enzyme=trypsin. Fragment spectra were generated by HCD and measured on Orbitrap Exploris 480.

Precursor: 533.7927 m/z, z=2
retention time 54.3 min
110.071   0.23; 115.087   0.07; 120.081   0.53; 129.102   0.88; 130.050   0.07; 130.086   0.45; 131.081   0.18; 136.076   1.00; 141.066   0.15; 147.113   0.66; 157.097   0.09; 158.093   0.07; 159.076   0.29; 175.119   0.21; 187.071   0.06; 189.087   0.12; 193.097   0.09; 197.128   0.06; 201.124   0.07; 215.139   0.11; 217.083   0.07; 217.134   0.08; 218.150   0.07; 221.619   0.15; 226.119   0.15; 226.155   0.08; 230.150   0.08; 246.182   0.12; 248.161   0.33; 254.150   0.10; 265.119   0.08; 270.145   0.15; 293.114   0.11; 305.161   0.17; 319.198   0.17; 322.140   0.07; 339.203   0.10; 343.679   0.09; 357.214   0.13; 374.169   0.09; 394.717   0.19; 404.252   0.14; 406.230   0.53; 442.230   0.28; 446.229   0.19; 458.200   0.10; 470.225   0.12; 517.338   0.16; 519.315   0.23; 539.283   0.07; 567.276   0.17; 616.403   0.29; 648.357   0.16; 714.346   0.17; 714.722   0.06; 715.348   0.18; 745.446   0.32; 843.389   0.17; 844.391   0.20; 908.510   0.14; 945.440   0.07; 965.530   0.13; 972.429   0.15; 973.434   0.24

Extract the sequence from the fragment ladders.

With a charge of 2+, the precursor at m/z 533.7927 amounts to 1065.571 Da as a neutral molecule.

y series, C-terminal residue first, counted from water plus a proton (19.018):
y1 147.113: +128.095 = K
y2 246.182: +99.069 = V
y4 404.252: +158.070 = a gap, perhaps A + S, or G + T
y5 517.338: +113.086 = L/I
y6 616.403: +99.065 = V
y7 745.446: +129.043 = E
y8 908.510: +163.064 = Y
y9 965.530: +57.020 = G
Whole peptide (MH+) minus the last y ion: 101.05 = T

b series, read from the N-terminus, starting from a proton (1.007):
b2 159.076: +158.069 = a gap, perhaps A + S, or G + T
b3 322.140: +163.064 = Y

Result: TGYEVL<gap 158.070>VK, incomplete where a mass is shown. I and L are not distinguished.

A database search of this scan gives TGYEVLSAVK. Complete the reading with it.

- SA: calculated 158.069, observed 158.070
Calculated mass 1065.571 Da; observed 1065.571 Da.

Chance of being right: 0.99
Fragment ions: 129.102 = y1-H2O, 130.086 = y1-NH3, 131.081 = a2, 136.076 = immonium Y, 141.066 = b2-H2O, 147.113 = y1, 159.076 = b2, 246.182 = y2, 322.140 = b3, 404.252 = y4, 517.338 = y5, 616.403 = y6, 745.446 = y7, 908.510 = y8, 965.530 = y9